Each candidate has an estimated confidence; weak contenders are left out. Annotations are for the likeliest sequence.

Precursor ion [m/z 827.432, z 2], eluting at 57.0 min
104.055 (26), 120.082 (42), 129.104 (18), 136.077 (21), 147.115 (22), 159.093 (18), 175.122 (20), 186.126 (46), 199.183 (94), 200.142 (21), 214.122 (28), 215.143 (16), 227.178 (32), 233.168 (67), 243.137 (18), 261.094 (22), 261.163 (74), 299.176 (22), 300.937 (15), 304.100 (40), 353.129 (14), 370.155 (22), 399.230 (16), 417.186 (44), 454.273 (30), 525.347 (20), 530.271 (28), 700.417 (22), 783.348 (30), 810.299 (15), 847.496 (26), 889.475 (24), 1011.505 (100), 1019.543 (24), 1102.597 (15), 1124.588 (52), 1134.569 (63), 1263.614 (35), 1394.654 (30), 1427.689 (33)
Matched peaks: y9 at 1011.505, a2 at 199.183, y10 at 1124.588, int. IDGM at 417.186, int. DGM at 304.100, y13 at 1427.689, b2 at 227.178, b13 at 1394.654, b5 at 530.271, Imm-M at 104.055, y1 at 147.115, int. LGQ at 299.176, Imm-Y at 136.077, y1-H2O at 129.104, b4 at 399.230
Candidate sequences:
#1 LIDGMLGQSAMNYLK | probable
Monoisotopic mass: 1652.8266 Da
Matched intensity: 44%
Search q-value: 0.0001
Precursor neutral mass: 1652.849 Da
Order taken from the database: D3-G4, G7-Y13

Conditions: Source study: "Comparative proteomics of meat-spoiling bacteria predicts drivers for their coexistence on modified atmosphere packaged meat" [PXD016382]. Conditions of this sample: material: bacterial cells; medium: meat simulation medium; time: exponential growth phase. Digested with trypsin. Instrument used: Q Exactive HF-X. Fragmentation used: HCD.